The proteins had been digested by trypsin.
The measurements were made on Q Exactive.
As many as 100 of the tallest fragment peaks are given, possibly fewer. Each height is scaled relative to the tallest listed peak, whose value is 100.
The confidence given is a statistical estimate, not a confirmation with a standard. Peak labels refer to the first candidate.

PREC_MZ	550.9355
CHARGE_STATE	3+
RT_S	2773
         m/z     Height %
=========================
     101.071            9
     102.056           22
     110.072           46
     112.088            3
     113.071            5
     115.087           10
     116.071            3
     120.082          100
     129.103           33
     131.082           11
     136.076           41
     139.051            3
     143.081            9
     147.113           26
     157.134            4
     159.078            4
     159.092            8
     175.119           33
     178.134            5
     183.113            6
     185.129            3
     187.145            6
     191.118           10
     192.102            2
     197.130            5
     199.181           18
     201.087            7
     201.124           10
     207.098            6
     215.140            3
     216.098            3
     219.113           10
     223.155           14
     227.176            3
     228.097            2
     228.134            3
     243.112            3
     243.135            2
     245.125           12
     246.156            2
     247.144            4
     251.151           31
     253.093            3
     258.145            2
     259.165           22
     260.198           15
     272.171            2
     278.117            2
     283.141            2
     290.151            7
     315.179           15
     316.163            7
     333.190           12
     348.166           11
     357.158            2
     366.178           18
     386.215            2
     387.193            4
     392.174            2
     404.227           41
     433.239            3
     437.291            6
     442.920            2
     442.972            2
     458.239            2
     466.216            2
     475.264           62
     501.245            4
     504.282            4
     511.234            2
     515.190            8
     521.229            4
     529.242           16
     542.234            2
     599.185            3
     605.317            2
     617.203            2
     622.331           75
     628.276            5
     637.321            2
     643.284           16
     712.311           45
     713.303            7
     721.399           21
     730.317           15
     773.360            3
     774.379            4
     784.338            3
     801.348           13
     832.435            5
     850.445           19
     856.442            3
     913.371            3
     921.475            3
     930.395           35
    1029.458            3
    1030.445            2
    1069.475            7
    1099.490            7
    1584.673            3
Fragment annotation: y1 +R = 175.119, y3 +AS = 333.190, y4 +A = 404.227, y5 +A = 475.264, y6 +F = 622.331, y7 +V = 721.399, y8 +E = 850.445, y9 +A = 921.475, b2 +HL = 251.151, b3 +D = 366.178, b4 +Y = 529.242, b5 +N = 643.284, b6 +S = 730.317, b7 +A = 801.348, b8 +E = 930.395, b9 +V = 1029.458, y2-NH3 = 245.125, y3-H2O = 315.179, y3-NH3 = 316.163, y4-H2O = 386.215, y5-NH3 = 458.239, y8-H2O = 832.435, b3-H2O = 348.166, b4-H2O = 511.234, b6-H2O = 712.311, b7-H2O^2+ = 392.174, b8-NH3 = 913.371, a2 = 223.155, a4 = 501.245, a7 = 773.360, int. AA-CO = 115.087, int. SA-CO = 131.082, int. AA = 143.081, int. SA = 159.078, int. FA-CO = 191.118, int. AE = 201.087, int. FA = 219.113, int. VF = 247.144, int. FAA = 290.151, Imm-E = 102.056, Imm-H = 110.072, Imm-R-NH3 = 112.088, Imm-F = 120.082, Imm-Y = 136.076
Best hit: HLDYNSAEVFAAASR
Assignment confidence: confident, 99%
Modified residues: none; Precursor error: +3.0 ppm; Share of listed intensity explained: 73%; Cleavages seen: 12 of 14; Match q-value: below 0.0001; Observed mass: 1649.785 Da